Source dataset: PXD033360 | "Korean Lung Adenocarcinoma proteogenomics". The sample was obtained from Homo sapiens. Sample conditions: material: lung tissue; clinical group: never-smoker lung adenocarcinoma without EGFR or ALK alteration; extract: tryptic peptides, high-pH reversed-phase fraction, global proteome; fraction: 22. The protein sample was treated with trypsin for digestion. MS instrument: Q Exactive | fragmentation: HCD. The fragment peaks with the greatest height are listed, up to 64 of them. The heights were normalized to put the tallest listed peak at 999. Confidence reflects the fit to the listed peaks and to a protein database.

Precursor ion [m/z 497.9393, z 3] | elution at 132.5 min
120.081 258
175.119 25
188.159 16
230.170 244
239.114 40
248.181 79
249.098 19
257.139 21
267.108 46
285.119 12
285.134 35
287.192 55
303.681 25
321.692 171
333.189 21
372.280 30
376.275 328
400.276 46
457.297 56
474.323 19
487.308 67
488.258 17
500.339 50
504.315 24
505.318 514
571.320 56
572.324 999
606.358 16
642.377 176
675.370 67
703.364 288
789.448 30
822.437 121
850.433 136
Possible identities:
1) (tmt)-GIGDMFHEK(tmt): confident
Intensity explained: 91% | Cleavages seen: 8 of 8 | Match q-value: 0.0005 | Protein match: Collagen alpha-2(VI) chain (COL6A2, P12110) | Organism: Homo sapiens | Order taken from the database: none
Peak labels:
m/z 120.08: imm(F)
m/z 230.17: intact tag
m/z 239.11: internal HE-CO
m/z 249.10: internal HE-H2O
m/z 257.14: internal FH-CO
m/z 267.11: internal HE
m/z 285.13: internal FH
m/z 287.19: b1
m/z 321.69: y3++
m/z 372.28: a2
m/z 376.28: y1
m/z 400.28: b2
m/z 457.30: b3
m/z 487.31: y2-H2O
m/z 505.32: y2
m/z 572.32: b4
m/z 642.38: y3
m/z 675.37: a5
m/z 703.36: b5
m/z 789.45: y4
m/z 822.44: a6
m/z 850.43: b6